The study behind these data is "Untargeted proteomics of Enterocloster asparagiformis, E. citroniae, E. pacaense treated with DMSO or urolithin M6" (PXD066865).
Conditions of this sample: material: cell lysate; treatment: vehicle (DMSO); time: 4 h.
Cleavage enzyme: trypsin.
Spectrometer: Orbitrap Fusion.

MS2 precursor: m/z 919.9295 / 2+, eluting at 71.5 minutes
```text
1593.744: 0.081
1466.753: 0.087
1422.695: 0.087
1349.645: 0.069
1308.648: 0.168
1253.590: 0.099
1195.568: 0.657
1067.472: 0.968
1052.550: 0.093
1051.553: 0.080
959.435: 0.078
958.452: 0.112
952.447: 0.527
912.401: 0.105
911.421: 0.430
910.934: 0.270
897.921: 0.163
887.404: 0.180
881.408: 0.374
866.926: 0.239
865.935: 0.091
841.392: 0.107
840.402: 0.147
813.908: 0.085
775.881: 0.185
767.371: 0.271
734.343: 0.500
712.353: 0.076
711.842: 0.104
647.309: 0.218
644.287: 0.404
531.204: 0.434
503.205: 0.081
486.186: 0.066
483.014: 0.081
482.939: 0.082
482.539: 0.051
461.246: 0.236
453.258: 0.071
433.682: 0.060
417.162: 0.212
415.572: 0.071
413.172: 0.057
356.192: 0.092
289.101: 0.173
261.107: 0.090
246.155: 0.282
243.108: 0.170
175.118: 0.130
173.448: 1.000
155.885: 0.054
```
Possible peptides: none found